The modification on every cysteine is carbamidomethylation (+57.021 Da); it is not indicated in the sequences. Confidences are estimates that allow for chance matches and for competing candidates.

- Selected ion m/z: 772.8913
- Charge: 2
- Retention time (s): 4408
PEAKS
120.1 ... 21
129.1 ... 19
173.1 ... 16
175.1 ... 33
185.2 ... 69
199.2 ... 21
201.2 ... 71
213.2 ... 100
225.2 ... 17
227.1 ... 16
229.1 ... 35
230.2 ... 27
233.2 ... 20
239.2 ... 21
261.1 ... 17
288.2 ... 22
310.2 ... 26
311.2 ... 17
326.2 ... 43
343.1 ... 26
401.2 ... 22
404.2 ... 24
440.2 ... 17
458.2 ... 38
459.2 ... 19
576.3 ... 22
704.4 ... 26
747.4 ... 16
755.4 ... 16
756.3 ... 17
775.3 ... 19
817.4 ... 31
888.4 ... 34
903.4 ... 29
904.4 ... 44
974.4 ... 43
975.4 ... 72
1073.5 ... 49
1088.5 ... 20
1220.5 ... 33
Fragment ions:
y1 +R	175.1
y2 +L	288.2
y3 +I	401.2
y7	903.4
y8 +A	974.4
b2 +DL	229.1
b3 +N	343.1
b4 +D	458.2
b3-NH3	326.2
b4-H2O	440.2
a2	201.2
Candidate: DLNDLAEQNMILR, probability 0.99
Monoisotopic mass: 1543.7664 Da; Precursor neutral mass: 1543.768 Da

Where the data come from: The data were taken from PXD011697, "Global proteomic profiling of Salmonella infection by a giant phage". The sample is from Salmonella phage SPN3US. Conditions of this sample: material: cells; medium: M9CA medium with glucose. The proteins were cleaved with trypsin. Run on Orbitrap Fusion Lumos. Fragments were measured at unit resolution, so match them within 0.5 m/z.